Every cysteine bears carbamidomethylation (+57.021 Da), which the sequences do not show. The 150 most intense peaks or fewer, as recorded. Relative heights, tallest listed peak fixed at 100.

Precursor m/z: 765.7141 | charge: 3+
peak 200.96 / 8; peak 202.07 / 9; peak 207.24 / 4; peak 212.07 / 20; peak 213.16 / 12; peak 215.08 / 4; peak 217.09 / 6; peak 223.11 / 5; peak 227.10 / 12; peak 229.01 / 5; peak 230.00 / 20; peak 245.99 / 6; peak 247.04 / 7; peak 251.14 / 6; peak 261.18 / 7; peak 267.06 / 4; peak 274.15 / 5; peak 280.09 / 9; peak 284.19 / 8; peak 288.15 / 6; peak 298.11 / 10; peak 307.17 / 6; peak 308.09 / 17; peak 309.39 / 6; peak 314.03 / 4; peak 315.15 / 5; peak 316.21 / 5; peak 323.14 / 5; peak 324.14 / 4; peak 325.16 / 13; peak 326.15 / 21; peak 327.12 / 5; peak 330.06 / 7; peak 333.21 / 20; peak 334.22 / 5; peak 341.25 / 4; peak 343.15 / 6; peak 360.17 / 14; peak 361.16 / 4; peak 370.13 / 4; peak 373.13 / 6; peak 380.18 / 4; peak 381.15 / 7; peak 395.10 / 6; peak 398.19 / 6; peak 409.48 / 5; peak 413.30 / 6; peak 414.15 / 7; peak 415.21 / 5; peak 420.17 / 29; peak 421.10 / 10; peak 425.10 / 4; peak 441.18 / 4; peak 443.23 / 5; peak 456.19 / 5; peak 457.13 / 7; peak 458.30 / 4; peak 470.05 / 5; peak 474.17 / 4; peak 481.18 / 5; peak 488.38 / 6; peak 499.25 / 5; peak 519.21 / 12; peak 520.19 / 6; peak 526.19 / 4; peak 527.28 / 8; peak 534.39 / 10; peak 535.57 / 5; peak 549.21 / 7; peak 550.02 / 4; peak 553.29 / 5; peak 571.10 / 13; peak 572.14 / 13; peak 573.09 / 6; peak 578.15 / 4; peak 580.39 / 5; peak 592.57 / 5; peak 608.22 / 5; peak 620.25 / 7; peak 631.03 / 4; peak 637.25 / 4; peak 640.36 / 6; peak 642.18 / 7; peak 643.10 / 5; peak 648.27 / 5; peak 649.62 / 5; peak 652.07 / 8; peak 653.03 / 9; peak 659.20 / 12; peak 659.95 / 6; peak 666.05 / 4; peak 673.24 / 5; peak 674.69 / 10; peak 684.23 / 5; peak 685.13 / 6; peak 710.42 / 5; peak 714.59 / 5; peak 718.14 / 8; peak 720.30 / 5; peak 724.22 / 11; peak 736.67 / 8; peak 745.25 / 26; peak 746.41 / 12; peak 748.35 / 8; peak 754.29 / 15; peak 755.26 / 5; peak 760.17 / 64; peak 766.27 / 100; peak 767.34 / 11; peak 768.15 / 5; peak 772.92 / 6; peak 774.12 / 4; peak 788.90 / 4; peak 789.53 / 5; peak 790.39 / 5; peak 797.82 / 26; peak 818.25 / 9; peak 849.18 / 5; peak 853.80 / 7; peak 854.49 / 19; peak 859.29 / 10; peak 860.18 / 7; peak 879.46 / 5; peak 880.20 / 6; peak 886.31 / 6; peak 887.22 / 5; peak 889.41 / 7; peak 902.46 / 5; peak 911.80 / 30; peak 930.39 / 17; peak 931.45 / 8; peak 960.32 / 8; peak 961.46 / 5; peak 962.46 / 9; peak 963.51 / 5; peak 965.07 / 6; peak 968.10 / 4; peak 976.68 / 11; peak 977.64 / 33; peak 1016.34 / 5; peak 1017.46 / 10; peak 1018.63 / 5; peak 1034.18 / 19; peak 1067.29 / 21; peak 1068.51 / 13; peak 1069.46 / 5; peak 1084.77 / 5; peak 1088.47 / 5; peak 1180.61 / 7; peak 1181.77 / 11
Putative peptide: QTIMDIFEHLHANPEVSWK
Probability: 99%
Competing matches: -
Modifications: none
Monoisotopic mass: 2294.1154 Da
Precursor error: +2.2 ppm
Share of listed intensity explained: 28%
Cleavages seen: 15 of 18
Protein match: Amidohydrolase AmhX (amhX, P54983)
Protein positions: 10-28
Protein's organism: Bacillus subtilis
Observed mass: 2294.120 Da
Residues the ladder does not order: Q1-T2, F7-E8, W18-K19
Explained peaks:
333.21: y2
420.17: y3
519.21: y4
648.27: y5
745.25: y6
859.29: y7
930.39: y8
534.39: y9(2+)
1180.61: y10
659.20: y11(2+)
797.82: y13(2+)
853.80: y14(2+)
911.80: y15(2+)
230.00: b2
343.15: b3
474.17: b4
212.07: b2-18
325.16: b3-18
326.15: b3-17
456.19: b4-18
457.13: b4-17
572.14: b5-17
684.23: b6-18
202.07: a2
421.10: y3+i
573.09: b5-17+i
746.41: y6+i
860.18: y7+i
931.45: y8+i

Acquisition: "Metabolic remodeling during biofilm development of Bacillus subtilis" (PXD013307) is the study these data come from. The sample comes from Bacillus subtilis subsp. subtilis NCIB 3610 = ATCC 6051 = DSM 10. Experimental condition: strain: NCIB 3610; material: pellicle biofilm cells; time: 32 h. Proteins were digested with trypsin. Ion dissociation was performed by HCD. Fragment tolerance: 0.5 m/z.